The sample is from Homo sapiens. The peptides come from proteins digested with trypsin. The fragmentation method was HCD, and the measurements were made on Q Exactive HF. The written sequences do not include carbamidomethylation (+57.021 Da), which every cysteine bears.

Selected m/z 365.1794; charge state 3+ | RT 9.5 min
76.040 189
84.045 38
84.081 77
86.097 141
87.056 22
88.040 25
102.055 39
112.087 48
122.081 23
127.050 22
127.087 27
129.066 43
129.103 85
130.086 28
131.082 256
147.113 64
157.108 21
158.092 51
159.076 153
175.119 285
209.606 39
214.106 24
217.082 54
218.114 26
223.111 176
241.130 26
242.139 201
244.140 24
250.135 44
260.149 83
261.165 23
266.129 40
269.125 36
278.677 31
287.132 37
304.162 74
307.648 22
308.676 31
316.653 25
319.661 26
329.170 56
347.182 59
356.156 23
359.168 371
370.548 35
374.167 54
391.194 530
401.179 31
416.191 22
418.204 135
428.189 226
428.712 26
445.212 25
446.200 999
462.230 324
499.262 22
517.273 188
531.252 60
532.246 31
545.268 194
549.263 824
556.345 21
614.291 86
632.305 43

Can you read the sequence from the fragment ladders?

Taking the precursor at m/z 365.1794 with its charge of 3+, we get a neutral mass of 1092.516 Da.

With water plus a proton (19.018) as the starting point, the y ladder from the C-terminus reads:
y1 175.119: +156.101 = R
y2 304.162: +129.043 = E
y3 391.194: +87.032 = S
y4 462.230: +71.036 = A
y5 549.263: +87.033 = S
Between the last y ion and the whole peptide (MH+): 544.26 = an unresolved gap

Take a proton (1.007) as the start and read the b series from the N-terminus:
b2 244.140: +243.133 = perhaps D + K, or R + S (order unknown)
b3 359.168: +115.028 = D
b4 446.200: +87.032 = S
b5 545.268: +99.068 = V
b6 632.305: +87.037 = S

Result: {243.133}DSVSASER, incomplete where a mass is shown.

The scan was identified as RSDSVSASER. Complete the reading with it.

The gap of 243.133 is RS, calculated 243.133.
The whole peptide comes to 1092.516 Da, against 1092.516 measured.

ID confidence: 99%
Fragment matches:
84.045: imm. E-H2O
88.040: imm. D
102.055: imm. E
112.087: imm. R-NH3
131.082: internal-SA-CO
157.108: y1-H2O
158.092: y1-NH3
159.076: internal-SA
175.119: y1
217.082: internal-SE
244.140: b2
266.129: y5-H2O(2+)
287.132: y2-NH3
304.162: y2
307.648: b6-H2O(2+)
316.653: b6(2+)
359.168: b3
374.167: y3-NH3
391.194: y3
418.204: a4
428.189: b4-H2O
446.200: b4
462.230: y4
517.273: a5
531.252: y5-H2O
545.268: b5
549.263: y5
614.291: b6-H2O
632.305: b6